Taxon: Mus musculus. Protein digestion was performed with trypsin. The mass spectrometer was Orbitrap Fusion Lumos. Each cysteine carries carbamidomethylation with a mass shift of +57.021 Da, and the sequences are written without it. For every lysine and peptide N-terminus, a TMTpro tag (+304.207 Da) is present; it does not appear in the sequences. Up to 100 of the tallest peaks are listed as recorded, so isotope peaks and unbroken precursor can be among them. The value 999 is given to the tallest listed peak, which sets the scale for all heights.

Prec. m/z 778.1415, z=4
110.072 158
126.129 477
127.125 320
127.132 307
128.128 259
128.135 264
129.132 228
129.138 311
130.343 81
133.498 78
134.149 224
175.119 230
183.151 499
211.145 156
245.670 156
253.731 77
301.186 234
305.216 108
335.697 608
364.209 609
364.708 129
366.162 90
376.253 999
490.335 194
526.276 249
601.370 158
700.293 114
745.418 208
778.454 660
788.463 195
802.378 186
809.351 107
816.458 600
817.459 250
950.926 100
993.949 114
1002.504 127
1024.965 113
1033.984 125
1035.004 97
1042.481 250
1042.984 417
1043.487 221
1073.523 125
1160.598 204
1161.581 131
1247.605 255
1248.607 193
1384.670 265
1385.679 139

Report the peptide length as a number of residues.
It contains 27 residues.

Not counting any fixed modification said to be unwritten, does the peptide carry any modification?
No, nothing to report.

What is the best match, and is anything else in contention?
APQSGAPLPSSGNEQHSSASIFEHVDR
Estimated probability: 0.99
Other candidates: -

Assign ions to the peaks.
110.072 H immonium, 126.129 reporter, 127.125 reporter, 127.132 reporter, 128.128 reporter, 128.135 reporter, 129.132 reporter, 129.138 reporter, 134.149 reporter, 175.119 y_1, 183.151 int PL-CO, 211.145 int PL, 305.216 whole tag, 376.253 b_1, 526.276 y_4, 601.370 b_3, 745.418 b_5, 788.463 a_6, 802.378 y_6, 816.458 b_6, 817.459 b_6 M+1, 993.949 y_18++, 1002.504 y_8, 1042.481 y_19++, 1042.984 y_19++ M+1, 1043.487 y_19++ M+2, 1247.605 y_11, 1248.607 y_11 M+1, 1384.670 y_12, 1385.679 y_12 M+1